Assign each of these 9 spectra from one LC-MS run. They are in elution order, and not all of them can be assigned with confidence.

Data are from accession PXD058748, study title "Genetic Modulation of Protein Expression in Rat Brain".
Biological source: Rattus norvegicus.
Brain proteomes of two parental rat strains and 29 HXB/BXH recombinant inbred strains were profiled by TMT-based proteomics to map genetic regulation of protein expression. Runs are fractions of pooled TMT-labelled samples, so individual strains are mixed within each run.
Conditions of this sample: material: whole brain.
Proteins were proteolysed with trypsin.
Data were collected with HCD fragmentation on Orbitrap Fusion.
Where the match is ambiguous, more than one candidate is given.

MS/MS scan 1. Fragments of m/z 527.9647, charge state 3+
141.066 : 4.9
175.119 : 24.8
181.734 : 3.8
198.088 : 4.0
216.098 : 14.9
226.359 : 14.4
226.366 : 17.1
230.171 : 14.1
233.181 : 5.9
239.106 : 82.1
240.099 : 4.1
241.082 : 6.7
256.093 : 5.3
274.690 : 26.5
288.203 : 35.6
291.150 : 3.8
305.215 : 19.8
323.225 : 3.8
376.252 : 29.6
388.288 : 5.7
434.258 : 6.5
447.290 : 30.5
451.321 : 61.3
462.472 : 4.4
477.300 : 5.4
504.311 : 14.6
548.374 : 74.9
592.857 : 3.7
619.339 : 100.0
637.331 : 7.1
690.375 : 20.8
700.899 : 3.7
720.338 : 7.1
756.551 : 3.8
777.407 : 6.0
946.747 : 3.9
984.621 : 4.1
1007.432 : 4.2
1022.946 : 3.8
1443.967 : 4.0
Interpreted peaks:
int. SQ-H2O 198.088
int. SQ 216.098
y2²⁺ 274.690
tag ion 305.215
b1 376.252
b2 447.290
y1 451.321
b3 504.311
y2 548.374
b4 619.339
b5 690.375
b6 777.407
Best match: [+304.2071]-AAGDASQEPK[+304.2071] (95%)
Mods: a TMTpro tag on the N-terminus and a TMTpro tag on K10; Theoretical neutral mass: 1580.8655 Da; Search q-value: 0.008

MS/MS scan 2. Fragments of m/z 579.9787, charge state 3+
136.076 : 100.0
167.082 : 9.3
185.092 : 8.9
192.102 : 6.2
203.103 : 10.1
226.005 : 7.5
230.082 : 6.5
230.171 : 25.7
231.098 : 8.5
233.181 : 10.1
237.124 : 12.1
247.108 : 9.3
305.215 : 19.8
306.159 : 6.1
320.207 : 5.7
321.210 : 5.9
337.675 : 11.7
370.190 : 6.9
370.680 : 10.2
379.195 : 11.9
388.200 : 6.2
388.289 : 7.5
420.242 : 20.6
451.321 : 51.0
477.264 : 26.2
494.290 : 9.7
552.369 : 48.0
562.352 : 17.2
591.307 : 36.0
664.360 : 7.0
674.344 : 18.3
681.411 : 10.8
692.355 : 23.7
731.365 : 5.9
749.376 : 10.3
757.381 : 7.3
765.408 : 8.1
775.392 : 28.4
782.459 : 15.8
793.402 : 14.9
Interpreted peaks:
Y immonium 136.076
int. TT-H2O 185.092
int. TT 203.103
int. TE 231.098
tag ion 305.215
b1 420.242
y1 451.321
b2 477.264
y2 552.369
b3 591.307
a4 664.360
b4-H2O 674.344
y3 681.411
b4 692.355
a5 765.408
b5-H2O 775.392
y4 782.459
b5 793.402
Best match: [+304.2071]-DGNTTYTETK[+304.2071] (99%)
Mods: a TMTpro tag on the N-terminus and a TMTpro tag on K10; Theoretical neutral mass: 1736.9078 Da; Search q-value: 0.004; Protein match: Apoptotic chromatin condensation inducer in the nucleus (Acin1, E9PST5); Protein positions: 664-673

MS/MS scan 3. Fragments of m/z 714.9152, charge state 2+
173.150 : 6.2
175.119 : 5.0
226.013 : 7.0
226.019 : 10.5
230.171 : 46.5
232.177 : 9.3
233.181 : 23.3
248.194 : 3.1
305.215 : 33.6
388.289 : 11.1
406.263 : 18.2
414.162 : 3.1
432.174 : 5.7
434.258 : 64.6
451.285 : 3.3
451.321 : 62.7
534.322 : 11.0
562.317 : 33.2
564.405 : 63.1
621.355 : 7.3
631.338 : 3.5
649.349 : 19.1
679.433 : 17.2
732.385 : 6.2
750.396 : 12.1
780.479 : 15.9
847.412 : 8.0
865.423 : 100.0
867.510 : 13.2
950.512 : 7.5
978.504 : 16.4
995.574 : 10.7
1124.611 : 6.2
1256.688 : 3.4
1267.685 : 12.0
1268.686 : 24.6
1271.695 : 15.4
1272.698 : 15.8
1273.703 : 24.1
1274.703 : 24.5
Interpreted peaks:
tag ion 305.215
a1 406.263
int. QSTD 432.174
b1 434.258
y1 451.321
a2 534.322
b2 562.317
y2 564.405
a3 621.355
b3-H2O 631.338
b3 649.349
y3 679.433
b4-H2O 732.385
b4 750.396
y4 780.479
b5-H2O 847.412
b5 865.423
y5 867.510
a6 950.512
b6 978.504
y6 995.574
Best match: [+304.2071]-EQSTDIK[+304.2071] (95%)
Mods: a TMTpro tag on the N-terminus and a TMTpro tag on K7; Theoretical neutral mass: 1427.8117 Da; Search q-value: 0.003; Protein match: Oxidation resistance protein 1 (Oxr1, Q4V8B0); Protein positions: 432-438

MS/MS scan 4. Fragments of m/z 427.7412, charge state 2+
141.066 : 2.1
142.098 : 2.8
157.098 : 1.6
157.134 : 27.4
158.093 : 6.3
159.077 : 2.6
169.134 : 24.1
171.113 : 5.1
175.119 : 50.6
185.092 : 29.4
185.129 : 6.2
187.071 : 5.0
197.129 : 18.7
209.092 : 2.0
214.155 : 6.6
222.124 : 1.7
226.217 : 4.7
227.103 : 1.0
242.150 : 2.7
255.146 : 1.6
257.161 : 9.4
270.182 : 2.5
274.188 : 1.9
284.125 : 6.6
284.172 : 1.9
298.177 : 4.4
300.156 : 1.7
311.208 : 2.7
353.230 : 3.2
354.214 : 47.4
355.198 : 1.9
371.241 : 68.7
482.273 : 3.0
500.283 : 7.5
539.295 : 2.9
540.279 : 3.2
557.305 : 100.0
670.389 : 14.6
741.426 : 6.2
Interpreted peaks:
a2 157.098
int. AL-CO 157.134
y1-NH3 158.093
int. GE-CO 159.077
int. PV-CO 169.134
int. LG 171.113
y1 175.119
b2 185.092
int. AL 185.129
int. GE 187.071
int. PV 197.129
int. EP-H2O 209.092
int. EP 227.103
int. ALG 242.150
y2-NH3 257.161
a3 270.182
y2 274.188
int. GEP 284.125
b3 298.177
int. LGE 300.156
y3-H2O 353.230
y3-NH3 354.214
b4 355.198
y3 371.241
y4-H2O 482.273
y4 500.283
y5-H2O 539.295
y5-NH3 540.279
y5 557.305
y6 670.389
y7 741.426
Best match: [+42.0106]-AALGEPVR (99%)
Mods: acetylation on the N-terminus; Theoretical neutral mass: 853.4658 Da; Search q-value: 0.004; Protein match: Protein lin-7 homolog C (Lin7c, Q792I0); Protein positions: 2-9

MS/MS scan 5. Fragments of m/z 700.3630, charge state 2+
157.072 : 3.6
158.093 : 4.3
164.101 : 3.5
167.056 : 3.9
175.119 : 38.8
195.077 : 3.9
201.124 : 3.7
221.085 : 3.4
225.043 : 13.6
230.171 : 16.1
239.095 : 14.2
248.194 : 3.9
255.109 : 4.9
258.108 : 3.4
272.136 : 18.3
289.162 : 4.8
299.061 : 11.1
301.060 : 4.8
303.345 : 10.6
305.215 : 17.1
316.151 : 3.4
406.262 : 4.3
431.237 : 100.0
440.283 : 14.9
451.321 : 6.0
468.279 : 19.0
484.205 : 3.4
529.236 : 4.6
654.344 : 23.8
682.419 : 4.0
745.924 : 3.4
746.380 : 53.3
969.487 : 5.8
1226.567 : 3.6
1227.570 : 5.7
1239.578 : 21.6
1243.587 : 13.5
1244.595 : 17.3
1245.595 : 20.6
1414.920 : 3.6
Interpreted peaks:
y1-NH3 158.093
y1 175.119
int. LS 201.124
int. DAA 258.108
y2-NH3 272.136
y2 289.162
tag ion 305.215
int. DLS 316.151
y4 431.237
a1 440.283
b1 468.279
y5-NH3 529.236
b3 654.344
y7 746.380
b6 969.487
Best match: [+304.2071]-YADLSDAANR (75%)

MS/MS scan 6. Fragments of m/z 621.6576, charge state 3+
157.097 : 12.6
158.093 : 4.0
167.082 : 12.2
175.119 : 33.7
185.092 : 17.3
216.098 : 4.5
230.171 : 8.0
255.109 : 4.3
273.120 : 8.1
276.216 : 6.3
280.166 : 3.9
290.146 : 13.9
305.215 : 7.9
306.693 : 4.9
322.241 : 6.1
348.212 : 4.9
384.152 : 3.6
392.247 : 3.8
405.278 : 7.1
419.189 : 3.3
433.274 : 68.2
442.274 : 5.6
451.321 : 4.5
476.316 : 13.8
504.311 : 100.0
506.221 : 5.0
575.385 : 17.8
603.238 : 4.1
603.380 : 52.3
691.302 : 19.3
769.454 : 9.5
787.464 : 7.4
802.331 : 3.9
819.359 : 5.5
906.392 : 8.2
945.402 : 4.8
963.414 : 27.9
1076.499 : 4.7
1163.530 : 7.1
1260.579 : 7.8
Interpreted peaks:
int. PS-CO 157.097
y1-NH3 158.093
int. PS-H2O 167.082
y1 175.119
int. PS 185.092
int. SQ 216.098
y2-NH3 273.120
y2 290.146
tag ion 305.215
a1 405.278
y3 419.189
b1 433.274
a2 476.316
b2 504.311
y4 506.221
a3 575.385
y5-NH3 603.238
b3 603.380
y6 691.302
b5-H2O 769.454
b5 787.464
y7-NH3 802.331
y7 819.359
y8 906.392
y9-H2O 945.402
y9 963.414
y10 1076.499
y11 1163.530
y12 1260.579
Best match: [+304.2071]-QAVPSIGSQANSEDR (99%)
Mods: a TMTpro tag on the N-terminus; Theoretical neutral mass: 1861.9455 Da; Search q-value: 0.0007; Protein match: Cyclin-dependent kinase inhibitor 1B (Cdkn1b, A0ABK0LCD0); Protein positions: 129-143

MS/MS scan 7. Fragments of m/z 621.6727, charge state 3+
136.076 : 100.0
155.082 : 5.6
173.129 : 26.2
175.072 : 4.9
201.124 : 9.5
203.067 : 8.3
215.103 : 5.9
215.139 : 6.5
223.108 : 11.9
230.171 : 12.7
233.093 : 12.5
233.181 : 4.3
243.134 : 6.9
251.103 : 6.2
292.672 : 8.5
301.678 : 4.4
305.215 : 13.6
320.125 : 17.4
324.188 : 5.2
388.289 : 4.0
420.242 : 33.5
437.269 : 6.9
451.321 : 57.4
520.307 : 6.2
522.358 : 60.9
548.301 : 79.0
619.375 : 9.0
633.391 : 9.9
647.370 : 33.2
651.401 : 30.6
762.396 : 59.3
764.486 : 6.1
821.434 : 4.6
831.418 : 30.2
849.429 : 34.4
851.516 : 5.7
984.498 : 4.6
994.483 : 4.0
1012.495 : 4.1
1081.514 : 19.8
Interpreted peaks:
Y immonium 136.076
int. SL-CO 173.129
int. DS-CO 175.072
int. SL 201.124
int. DS 203.067
int. VD 215.103
int. LE-CO 215.139
int. SY-CO 223.108
int. SY-H2O 233.093
int. LE 243.134
int. SY 251.103
tag ion 305.215
b1 420.242
y1 451.321
a2 520.307
y2 522.358
b2 548.301
a3 619.375
y3-H2O 633.391
b3 647.370
y3 651.401
b4 762.396
y4 764.486
a5 821.434
b5-H2O 831.418
b5 849.429
y5 851.516
a6 984.498
b6-H2O 994.483
b6 1012.495
b7-H2O 1081.514
Best match: [+304.2071]-DQVDSYSLEAK[+304.2071] (99%)
Mods: a TMTpro tag on the N-terminus and a TMTpro tag on K11; Theoretical neutral mass: 1861.9919 Da; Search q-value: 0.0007; Protein match: Echinoderm microtubule-associated protein-like 1 (Eml1, Q4V8C3); Protein positions: 202-212

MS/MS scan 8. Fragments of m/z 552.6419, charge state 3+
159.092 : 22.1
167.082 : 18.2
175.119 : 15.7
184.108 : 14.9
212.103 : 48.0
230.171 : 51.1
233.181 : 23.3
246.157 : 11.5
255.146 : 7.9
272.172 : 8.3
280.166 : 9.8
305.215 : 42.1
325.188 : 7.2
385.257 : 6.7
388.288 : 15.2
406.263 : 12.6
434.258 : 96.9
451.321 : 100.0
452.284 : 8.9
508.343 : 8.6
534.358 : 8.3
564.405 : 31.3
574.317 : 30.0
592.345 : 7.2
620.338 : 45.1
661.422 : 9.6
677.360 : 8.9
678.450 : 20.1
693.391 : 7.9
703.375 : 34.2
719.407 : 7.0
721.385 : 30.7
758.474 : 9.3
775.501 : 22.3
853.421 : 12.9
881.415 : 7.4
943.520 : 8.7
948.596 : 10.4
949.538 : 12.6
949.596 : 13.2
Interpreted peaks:
W immonium 159.092
int. PN-CO 184.108
int. PN 212.103
tag ion 305.215
int. PNL 325.188
a1 406.263
b1 434.258
y1 451.321
y2 564.405
a2 592.345
b2 620.338
y3-NH3 661.422
y3 678.450
a3 693.391
b3-H2O 703.375
b3 721.385
y4-NH3 758.474
y4 775.501
a4 853.421
b4 881.415
Best match: [+304.2071]-EWTC[+57.0215]PNLK[+304.2071] (99%)
Mods: a TMTpro tag on the N-terminus, carbamidomethylation on C4 and a TMTpro tag on K8; Theoretical neutral mass: 1654.8998 Da; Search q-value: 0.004

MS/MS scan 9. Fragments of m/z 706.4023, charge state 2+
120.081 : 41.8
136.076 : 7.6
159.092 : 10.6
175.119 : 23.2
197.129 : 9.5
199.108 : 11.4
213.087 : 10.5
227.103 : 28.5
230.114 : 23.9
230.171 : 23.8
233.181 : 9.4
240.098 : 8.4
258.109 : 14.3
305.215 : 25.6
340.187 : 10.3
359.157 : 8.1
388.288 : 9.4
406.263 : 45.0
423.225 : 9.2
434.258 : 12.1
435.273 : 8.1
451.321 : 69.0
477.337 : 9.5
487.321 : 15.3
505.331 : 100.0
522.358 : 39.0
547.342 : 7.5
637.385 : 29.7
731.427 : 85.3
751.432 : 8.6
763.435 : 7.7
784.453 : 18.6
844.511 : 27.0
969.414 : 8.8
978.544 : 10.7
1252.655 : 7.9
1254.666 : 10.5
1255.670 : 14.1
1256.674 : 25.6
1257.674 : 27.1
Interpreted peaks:
F immonium 120.081
y1 175.119
tag ion 305.215
a1 406.263
b1 434.258
y3 435.273
b2 547.342
b4 751.432
y8 978.544
Best match: [+304.2071]-ELFGPELFR (70%)